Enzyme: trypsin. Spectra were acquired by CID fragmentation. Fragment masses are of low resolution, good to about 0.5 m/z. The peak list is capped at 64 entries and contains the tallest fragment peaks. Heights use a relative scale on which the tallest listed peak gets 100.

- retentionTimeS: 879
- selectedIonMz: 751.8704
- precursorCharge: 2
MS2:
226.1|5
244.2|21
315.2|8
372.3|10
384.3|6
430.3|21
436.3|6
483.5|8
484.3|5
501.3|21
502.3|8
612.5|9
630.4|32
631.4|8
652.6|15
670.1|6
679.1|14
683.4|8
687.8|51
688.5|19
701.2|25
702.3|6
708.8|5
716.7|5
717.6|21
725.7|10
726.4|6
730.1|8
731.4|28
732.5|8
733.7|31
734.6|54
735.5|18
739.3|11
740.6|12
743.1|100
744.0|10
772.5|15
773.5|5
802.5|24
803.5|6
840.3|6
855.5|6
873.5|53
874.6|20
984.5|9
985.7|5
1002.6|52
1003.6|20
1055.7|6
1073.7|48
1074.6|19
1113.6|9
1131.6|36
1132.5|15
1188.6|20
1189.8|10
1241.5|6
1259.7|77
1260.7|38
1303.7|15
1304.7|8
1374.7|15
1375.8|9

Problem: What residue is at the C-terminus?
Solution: K = lysine.

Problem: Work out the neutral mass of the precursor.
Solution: First m/z − 1.00728, then × 2: 1501.726 Da.

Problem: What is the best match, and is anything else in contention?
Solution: KADDAEAATEEKPK [confident, 99%]

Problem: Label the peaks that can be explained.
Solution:
244.2  y(2) +PK
372.3  y(3) +K
731.4  y(6) +TEE
802.5  y(7) +A
873.5  y(8) +A
1002.6  y(9) +E
1073.7  y(10) +A
1188.6  y(11) +D
1303.7  y(12) +D
652.6  y(12)(2+)
1374.7  y(13) +A
687.8  y(13)(2+)
315.2  b(3) +KAD
430.3  b(4) +D
772.5  b(8)
1131.6  b(11) +TEE
1259.7  b(12) +K
1055.7  y(10)-H2O
683.4  b(7)-H2O
1113.6  b(11)-H2O
1241.5  b(12)-H2O
501.3  b(5) or y(4)
612.5  y(5)-H2O or b(6)-H2O
630.4  y(5) or b(6)
679.1  b(13)(2+) or y(13)-H2O(2+)
984.5  b(10)-H2O or y(9)-H2O
743.1  prec-H2O(2+)
732.5  y(6)+i
773.5  b(8)+i
803.5  y(7)+i
874.6  y(8)+i
1003.6  y(9)+i
1074.6  y(10)+i
1132.5  b(11)+i
1189.8  y(11)+i
1260.7  b(12)+i
1304.7  y(12)+i
1375.8  y(13)+i

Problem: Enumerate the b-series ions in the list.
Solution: b3, b4, b8, b11 and b12.

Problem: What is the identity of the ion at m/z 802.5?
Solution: Peak m/z 802.5 -> y(7): the last 7 residues (ATEEKPK), charge 1+.

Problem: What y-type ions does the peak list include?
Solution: y2, y3, y6, y7, y8, y9, y10, y11, y12 and y13.

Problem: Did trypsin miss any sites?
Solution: 1 in total, after K1.